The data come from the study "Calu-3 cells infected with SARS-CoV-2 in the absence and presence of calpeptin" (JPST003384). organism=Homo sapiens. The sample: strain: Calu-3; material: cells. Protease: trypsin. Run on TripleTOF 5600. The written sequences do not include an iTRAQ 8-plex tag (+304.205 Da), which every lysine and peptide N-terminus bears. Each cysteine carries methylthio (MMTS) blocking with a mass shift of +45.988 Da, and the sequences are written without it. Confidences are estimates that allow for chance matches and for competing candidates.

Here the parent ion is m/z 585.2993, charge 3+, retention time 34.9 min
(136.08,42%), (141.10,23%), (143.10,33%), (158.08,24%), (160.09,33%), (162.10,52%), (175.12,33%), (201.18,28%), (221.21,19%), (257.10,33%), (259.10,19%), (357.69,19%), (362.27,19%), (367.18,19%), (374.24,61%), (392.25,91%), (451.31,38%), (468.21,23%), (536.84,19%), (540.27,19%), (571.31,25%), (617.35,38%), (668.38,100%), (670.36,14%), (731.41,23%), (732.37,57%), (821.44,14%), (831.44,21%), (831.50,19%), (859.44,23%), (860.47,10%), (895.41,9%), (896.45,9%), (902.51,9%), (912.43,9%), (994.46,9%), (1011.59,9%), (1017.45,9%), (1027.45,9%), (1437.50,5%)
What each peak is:
392.25: b1
732.37: y6
136.08: imm(Y)
617.35: b3
175.12: y1
731.41: b4
831.44: y7-64
357.69: y6-18^2
Peptide call: SPQNQYPAELM[+15.9949]R
Certainty: 90%
Modifications: oxidation on M11
Monoisotopic mass: 1752.8772 Da
Precursor error: -0.6 ppm
Bond coverage: 5 of 11
Taxon: Homo sapiens
Neutral mass: 1752.876 Da